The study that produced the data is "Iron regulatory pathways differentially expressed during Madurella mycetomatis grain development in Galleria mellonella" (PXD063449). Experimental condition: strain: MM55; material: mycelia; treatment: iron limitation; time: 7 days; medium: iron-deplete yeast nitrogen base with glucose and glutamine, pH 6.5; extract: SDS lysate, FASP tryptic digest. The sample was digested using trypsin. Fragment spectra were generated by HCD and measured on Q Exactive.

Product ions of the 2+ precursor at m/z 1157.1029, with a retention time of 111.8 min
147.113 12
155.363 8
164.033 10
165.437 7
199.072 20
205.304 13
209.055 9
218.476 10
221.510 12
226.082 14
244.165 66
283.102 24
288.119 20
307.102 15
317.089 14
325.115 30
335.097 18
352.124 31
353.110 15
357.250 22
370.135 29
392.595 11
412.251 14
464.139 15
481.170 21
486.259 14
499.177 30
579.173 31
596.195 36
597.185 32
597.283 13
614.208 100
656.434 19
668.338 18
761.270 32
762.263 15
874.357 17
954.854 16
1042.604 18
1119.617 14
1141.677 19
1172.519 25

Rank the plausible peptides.
  [-17.0265]-QNGSEDFLANLVSEAVLSVLPK (99%)

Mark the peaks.
y1 = 147.113, b2-NH3 = 209.055, b2 = 226.082, y2 = 244.165, b3 = 283.102, internal-SEA = 288.119, b4-H2O = 352.124, b4-NH3 = 353.110, y3 = 357.250, b4 = 370.135, internal-LANL = 412.251, b5-H2O = 481.170, b5 = 499.177, b6-H2O = 596.195, b6-NH3 = 597.185, b6 = 614.208, y6 = 656.434, b7 = 761.270, b8 = 874.357, y10 = 1042.604, y11 = 1141.677, b11 = 1172.519

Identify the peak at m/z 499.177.
m/z 499.177 is assigned as b5, that is, the first 5 residues (QNGSE), charge 1+.

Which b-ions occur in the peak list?
b2, b3, b4, b5, b6, b7, b8 and b11.